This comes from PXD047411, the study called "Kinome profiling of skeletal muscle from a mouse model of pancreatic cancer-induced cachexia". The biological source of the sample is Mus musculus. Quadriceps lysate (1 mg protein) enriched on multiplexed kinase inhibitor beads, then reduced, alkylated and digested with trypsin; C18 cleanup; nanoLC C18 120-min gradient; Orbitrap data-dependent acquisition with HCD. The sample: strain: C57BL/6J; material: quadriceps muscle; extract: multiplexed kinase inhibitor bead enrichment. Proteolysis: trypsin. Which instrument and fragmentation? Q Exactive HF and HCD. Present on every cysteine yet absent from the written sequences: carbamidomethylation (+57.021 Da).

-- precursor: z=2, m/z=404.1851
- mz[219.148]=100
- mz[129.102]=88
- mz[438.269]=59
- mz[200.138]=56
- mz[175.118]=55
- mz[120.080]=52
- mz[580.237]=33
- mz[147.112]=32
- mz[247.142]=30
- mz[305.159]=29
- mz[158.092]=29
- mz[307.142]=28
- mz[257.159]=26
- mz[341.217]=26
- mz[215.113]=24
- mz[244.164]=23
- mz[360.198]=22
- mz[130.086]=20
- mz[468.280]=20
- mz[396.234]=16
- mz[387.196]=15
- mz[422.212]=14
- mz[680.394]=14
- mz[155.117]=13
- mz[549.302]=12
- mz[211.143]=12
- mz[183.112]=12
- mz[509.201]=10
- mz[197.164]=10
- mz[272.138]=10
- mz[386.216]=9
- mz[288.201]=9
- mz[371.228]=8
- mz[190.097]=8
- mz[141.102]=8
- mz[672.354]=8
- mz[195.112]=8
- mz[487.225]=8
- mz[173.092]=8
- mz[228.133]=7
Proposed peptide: NIASDCK
Chance of being right: 95%
Alternatives: none
Chemical formula: C31H54N10O13S | Calculated mass: 806.3593 Da | Mass error: -4.5 ppm | Matched intensity: 28% | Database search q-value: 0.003 | Neutral mass: 806.356 Da | Order not fixed by the main ion series: N1-I2, S4-D5
Marked peaks: [(129.10, "y1-H2O"), (130.09, "y1-NH3"), (147.11, "y1"), (200.14, "a2"), (228.13, "b2"), (307.14, "y2"), (509.20, "y4"), (580.24, "y5")]